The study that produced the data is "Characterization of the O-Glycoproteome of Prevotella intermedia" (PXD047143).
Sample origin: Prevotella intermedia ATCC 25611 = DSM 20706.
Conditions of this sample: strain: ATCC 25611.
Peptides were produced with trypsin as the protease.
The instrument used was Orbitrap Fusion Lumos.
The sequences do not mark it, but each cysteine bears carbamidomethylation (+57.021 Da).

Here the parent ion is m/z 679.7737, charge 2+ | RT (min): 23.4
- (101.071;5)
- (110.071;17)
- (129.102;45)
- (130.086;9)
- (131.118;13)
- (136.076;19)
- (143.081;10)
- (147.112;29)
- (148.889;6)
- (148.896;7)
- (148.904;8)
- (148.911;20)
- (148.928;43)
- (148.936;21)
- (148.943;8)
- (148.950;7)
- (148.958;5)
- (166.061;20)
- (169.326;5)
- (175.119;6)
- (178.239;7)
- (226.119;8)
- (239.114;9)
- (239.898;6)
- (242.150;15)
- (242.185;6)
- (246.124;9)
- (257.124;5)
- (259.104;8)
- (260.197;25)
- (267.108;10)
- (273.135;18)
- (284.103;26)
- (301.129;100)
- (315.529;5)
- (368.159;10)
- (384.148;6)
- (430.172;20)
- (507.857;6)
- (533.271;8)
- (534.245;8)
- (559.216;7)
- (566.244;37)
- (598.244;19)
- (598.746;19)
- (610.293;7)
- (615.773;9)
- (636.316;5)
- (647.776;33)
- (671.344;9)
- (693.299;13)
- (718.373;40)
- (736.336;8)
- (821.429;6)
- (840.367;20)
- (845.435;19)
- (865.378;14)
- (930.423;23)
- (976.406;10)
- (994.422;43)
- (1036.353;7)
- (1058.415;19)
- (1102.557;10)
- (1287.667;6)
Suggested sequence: YHEEM(ox)MM(ox)DLK
Probability: 0.40
Runners-up: YHEEM(ox)M(ox)MDLK - 0.30; YHEEMM(ox)M(ox)DLK - 0.25
Measured neutral mass: 1357.533 Da
Interpreted peaks for the leading candidate: imm H 110.071, y1-H2O 129.102, y1-NH3 130.086, imm Y 136.076, y1 147.112, y2-H2O 242.185, y2 260.197, a2 273.135, b2 301.129, b3 430.172, b4 559.216, y9-CH4SO²⁺ 566.244, y9²⁺ 598.244, y9²⁺ M+1 598.746, parent-CH4SO²⁺ 647.776, y6-CH4SO 736.336, y7-CH4SO 865.378, y8-CH4SO 994.422, y8 1058.415